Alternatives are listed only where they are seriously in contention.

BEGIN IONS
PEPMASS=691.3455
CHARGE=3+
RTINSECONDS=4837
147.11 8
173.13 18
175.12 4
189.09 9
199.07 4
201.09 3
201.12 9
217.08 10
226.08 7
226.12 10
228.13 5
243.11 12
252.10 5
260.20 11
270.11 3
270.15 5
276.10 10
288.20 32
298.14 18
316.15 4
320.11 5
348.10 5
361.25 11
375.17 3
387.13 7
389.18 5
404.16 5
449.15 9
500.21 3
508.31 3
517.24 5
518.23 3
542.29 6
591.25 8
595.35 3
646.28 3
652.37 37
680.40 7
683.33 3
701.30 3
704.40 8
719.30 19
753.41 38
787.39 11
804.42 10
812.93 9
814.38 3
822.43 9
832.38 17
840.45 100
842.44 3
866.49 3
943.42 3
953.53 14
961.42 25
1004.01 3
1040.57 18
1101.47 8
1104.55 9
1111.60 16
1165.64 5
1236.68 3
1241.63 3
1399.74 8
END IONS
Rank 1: DTVQM[Oxidation]QLEASLSTGSFTLK, 0.99
Formula: C88H146N22O33S | Calculated monoisotopic mass: 2071.0143 Da | Mass error: +0.2 ppm | Explained intensity: 69% | Bond coverage: 16 of 18 | Source protein: Vacuolar protein sorting-associated protein (SMACR_09548, A0A8S8ZY54)
Fragment annotation: 147.11: y1 | 173.13: internal TV-28 | 189.09: a2 | 199.07: b2-18 | 201.09: internal EA | 201.12: internal TV | 217.08: b2 | 228.13: internal VQ | 260.20: y2 | 276.10: internal QM[Oxidation] | 298.14: b3-18 | 316.15: b3 | 361.25: y3 | 375.17: internal VQM[Oxidation] | 389.18: internal M[Oxidation]QL | 404.16: internal QM[Oxidation]Q | 508.31: y4 | 518.23: internal M[Oxidation]QLE | 591.25: b5 | 595.35: y5 | 652.37: y6 | 701.30: b6-18 | 719.30: b6 | 753.41: y7 | 814.38: b7-18 | 822.43: y8-18 | 832.38: b7 | 840.45: y8 | 943.42: b8-18 | 953.53: y9 | 961.42: b8 | 1040.57: y10 | 1101.47: b10-18 | 1111.60: y11

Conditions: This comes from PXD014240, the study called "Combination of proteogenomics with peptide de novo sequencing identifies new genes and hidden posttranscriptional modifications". The sample originates from Sordaria macrospora. Sample conditions: strain: R19027 (wild type); genotype: wild type; genome: PRJNA391581; material: mycelium; time: 7 days; medium: BMM liquid medium; method: trypsin digestion, pH 8. Cleavage enzyme: trypsin.